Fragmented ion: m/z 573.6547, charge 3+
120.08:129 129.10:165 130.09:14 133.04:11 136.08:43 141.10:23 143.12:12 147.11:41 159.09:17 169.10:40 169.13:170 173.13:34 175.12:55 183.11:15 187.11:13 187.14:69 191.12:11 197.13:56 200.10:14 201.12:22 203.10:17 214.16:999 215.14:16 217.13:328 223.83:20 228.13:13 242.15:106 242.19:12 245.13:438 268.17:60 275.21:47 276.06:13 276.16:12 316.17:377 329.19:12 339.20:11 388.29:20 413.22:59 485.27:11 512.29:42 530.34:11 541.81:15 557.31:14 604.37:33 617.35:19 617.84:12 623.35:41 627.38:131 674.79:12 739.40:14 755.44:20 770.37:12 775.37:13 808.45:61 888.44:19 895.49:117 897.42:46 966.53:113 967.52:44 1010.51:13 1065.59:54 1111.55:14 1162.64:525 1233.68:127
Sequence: (cam)-ALPFAPVASGFSEIKK, likely, 70%
Identified fragments: 120.08 -> immonium F, 129.10 -> y1-H2O, 130.09 -> y1-NH3, 141.10 -> int. AP-CO, 147.11 -> y1, 169.10 -> int. AP, 169.13 -> int. PV-CO, 197.13 -> int. PV, 214.16 -> a2, 217.13 -> int. PF-CO, 242.15 -> b2, 242.19 -> int. IK, 245.13 -> int. PF, 268.17 -> int. APV, 275.21 -> y2, 316.17 -> int. PFA, 339.20 -> b3, 388.29 -> y3, 413.22 -> int. PFAP, 512.29 -> int. PFAPV, 557.31 -> b5, 604.37 -> y5, 617.35 -> y12^2, 739.40 -> y14^2, 808.45 -> y7, 895.49 -> y8, 966.53 -> y9, 1065.59 -> y10, 1162.64 -> y11, 1233.68 -> y12

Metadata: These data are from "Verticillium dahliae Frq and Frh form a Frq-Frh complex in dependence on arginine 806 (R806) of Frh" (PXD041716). Species sampled: Verticillium dahliae JR2. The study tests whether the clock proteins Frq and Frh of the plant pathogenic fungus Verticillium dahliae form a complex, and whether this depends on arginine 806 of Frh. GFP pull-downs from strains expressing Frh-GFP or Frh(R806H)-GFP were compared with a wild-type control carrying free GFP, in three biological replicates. For digestion, trypsin was used. Mass spectrometer: Q Exactive HF. Where isotope peaks gave a fragment's charge, it was converted to its singly charged m/z.